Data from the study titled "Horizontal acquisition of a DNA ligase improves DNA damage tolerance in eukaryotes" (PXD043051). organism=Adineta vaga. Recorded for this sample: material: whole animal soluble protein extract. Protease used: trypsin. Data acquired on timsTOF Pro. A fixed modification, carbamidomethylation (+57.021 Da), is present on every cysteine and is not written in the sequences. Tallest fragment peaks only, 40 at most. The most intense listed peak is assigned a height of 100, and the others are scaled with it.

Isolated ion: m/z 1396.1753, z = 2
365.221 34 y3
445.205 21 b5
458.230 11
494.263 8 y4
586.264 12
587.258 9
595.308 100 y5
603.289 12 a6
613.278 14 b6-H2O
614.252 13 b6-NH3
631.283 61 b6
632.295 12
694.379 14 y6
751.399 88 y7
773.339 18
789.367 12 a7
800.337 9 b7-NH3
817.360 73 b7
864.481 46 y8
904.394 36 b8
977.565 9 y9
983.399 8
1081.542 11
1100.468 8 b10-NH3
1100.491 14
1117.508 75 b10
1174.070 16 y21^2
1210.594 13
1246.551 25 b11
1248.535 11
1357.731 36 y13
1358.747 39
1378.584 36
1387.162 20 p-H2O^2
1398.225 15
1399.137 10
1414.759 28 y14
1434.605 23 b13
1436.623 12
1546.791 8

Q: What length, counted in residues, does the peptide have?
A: Peptide length = 26 residues.

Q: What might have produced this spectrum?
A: ASTNAWWSNVEMGPPDAILGVTEAFK
Confidence in the match: 99%

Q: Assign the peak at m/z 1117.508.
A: m/z: 1117.508 | Ion: b10 | Description: the first 10 residues (ASTNAWWSNV), charge 1+

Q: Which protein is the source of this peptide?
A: Aspartate aminotransferase (EDS130_LOCUS20877, A0A814QF44, Adineta ricciae), residues 53 to 78; number of other genes with the same peptide: 8.